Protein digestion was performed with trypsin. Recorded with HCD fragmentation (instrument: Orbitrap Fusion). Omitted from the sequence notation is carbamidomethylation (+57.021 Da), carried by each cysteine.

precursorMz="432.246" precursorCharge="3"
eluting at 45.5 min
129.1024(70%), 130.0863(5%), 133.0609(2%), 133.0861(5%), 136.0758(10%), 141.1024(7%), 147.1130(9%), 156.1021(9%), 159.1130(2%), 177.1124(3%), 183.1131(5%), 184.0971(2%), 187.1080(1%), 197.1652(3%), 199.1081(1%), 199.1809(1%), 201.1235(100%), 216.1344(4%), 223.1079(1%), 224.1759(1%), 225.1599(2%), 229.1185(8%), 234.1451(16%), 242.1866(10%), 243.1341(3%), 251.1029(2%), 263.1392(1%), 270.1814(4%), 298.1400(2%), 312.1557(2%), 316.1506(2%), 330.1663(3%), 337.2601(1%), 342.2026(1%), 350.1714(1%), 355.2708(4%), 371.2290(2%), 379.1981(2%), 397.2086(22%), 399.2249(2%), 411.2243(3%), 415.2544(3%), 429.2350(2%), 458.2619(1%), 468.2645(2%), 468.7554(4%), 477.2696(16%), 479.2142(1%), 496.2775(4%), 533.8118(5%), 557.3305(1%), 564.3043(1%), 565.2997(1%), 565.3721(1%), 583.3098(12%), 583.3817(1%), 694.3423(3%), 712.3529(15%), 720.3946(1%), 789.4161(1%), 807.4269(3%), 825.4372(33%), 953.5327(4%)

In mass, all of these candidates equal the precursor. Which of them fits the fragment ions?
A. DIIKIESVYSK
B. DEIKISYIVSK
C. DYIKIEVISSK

A, which is DIIKIESVYSK. Matched b and y ion counts: 14 for A, 2 for B and 2 for C.

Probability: 99%
Peak assignments:
mz,ion
147.11,y1
234.15,y2
397.21,y3
199.11,y3++
496.28,y4
583.31,y5
712.35,y6
825.44,y7
953.53,y8
477.27,y8++
533.81,y9++
229.12,b2
342.20,b3
583.38,b5
129.10,y1-H2O
130.09,y1-NH3
216.13,y2-H2O
379.20,y3-H2O
565.30,y5-H2O
694.34,y6-H2O
807.43,y7-H2O
468.26,y8-H2O++
468.76,y8-NH3++
565.37,b5-H2O
201.12,a2
159.11,int SV-CO
187.11,int SV
223.11,int YS-CO
242.19,int IK
243.13,int IE
251.10,int YS
263.14,int VY
298.14,int ESV-H2O
312.16,int IES-H2O
316.15,int ESV
330.17,int IES
350.17,int SVY
355.27,int IIK
371.23,int KIE
429.24,int IESV
458.26,int KIES
479.21,int ESVY
136.08,imm Y